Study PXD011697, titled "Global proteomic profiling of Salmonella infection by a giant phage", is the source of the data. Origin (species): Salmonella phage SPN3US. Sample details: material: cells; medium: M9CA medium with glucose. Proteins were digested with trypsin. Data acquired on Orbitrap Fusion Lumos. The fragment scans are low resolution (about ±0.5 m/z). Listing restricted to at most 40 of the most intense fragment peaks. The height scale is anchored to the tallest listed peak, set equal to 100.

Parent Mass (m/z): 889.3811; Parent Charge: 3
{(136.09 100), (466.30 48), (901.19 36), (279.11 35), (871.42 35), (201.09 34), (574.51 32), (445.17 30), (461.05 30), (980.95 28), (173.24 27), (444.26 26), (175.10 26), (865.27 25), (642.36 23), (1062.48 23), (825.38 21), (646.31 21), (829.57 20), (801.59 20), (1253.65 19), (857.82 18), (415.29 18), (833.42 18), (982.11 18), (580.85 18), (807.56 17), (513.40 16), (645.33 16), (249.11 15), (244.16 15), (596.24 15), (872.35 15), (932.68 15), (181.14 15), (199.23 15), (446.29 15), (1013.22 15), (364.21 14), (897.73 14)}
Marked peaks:
* 175.10 = y1
* 466.30 = y3
* 807.56 = y6
* 574.51 = y9^2
* 513.40 = y12^3
* 833.42 = y13^2
* 897.73 = y14^2
* 1013.22 = y16^2
* 201.09 = b2
* 364.21 = b3
* 642.36 = b5
* 461.05 = b4-H2O
* 173.24 = a2
* 136.09 = immonium Y
Likeliest peptide: EAYDYC[Carbamidomethyl]AQQM[Oxidation]QDALRPEDQYR (confidence 99%)
Elemental formula: C111H164N32O41S2
Precursor mass error: +1.6 ppm
Intensity explained: 43%
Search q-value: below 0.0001
Neutral mass: 2665.121 Da
Order taken from the database: E1-A2, D4-Y5, C6-A7, M10-D12, A13-R15, P16-D18, Q19-Y20